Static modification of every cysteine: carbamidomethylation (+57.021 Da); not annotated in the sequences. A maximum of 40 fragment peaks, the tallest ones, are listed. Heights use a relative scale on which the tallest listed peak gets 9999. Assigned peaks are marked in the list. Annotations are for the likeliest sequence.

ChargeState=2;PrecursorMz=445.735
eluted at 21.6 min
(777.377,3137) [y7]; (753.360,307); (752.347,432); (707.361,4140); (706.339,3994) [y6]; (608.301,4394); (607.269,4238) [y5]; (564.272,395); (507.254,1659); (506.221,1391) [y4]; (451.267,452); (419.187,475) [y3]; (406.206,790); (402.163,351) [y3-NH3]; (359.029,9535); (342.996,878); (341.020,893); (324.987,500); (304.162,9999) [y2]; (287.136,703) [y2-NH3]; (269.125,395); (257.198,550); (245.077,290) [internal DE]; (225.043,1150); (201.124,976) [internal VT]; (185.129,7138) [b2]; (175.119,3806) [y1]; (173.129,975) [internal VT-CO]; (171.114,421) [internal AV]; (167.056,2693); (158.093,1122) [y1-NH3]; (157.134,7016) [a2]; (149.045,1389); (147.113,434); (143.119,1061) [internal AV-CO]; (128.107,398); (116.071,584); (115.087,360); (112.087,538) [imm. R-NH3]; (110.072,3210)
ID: IAVTSDER - 99%
Modifications: none
Intensity explained: 57%
Bond coverage: 7 of 7
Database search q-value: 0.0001
Measured neutral mass: 889.455 Da

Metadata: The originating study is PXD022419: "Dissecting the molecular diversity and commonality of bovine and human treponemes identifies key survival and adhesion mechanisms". Recorded for this sample: organism: Treponema sp. T19; material: cell pellet. Digestion enzyme: trypsin. Instrument for these spectra: Q Exactive.